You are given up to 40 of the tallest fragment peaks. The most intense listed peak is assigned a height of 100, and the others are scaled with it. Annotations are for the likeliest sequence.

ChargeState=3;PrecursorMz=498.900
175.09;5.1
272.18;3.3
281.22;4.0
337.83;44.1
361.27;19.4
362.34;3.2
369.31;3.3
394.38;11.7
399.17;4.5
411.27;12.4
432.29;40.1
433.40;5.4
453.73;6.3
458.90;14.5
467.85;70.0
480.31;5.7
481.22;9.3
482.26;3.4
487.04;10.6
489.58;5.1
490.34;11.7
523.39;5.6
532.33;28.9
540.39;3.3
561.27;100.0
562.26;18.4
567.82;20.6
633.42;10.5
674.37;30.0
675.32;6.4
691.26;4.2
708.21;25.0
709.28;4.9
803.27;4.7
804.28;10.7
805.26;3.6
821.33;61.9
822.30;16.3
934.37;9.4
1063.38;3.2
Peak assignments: y1 +R at 175.09, y2 +W at 361.27, y3 +A at 432.29, y4 +E at 561.27, y4^2 at 281.22, y5 +I at 674.37, y5^2 at 337.83, y6^2 +I at 394.38, y8^2 +YE at 540.39, y10^2 +GE at 633.42, b6 at 708.21, b7 +I at 821.33, b7^2 at 411.27, b8 +I at 934.37, b8^2 at 467.85, b9 +E at 1063.38, b9^2 at 532.33, b10^2 +A at 567.82, b4-NH3 at 399.17, b6-NH3 at 691.26, b7-H2O at 803.27, b7-NH3 at 804.28, b9-H2O^2 at 523.39, y7^2 or b8-H2O^2 at 458.90, y2 iso1 at 362.34, y3 iso1 at 433.40, y4 iso1 at 562.26, y5 iso1 at 675.32, b6 iso1 at 709.28, b7-NH3 iso1 at 805.26, b7 iso1 at 822.30
Call: DNGEYEIIEAWR
Reliability: 99%
Modified residues: none
Elemental formula: C66H95N17O23
Explained intensity: 91%
Backbone bonds with an ion: 8 of 11
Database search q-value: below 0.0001
From protein: glutamate dehydrogenase [NAD(P)(+)] (CGI_10017227, K1QRQ2)
Neutral mass: 1493.678 Da

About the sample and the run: The analysed material came from Magallana gigas. Conditions of this sample: material: gill mitochondria; extract: phosphoprotein-enriched mitochondrial proteins. Cleavage enzyme: trypsin. Fragment m/z values are accurate only to about 0.5.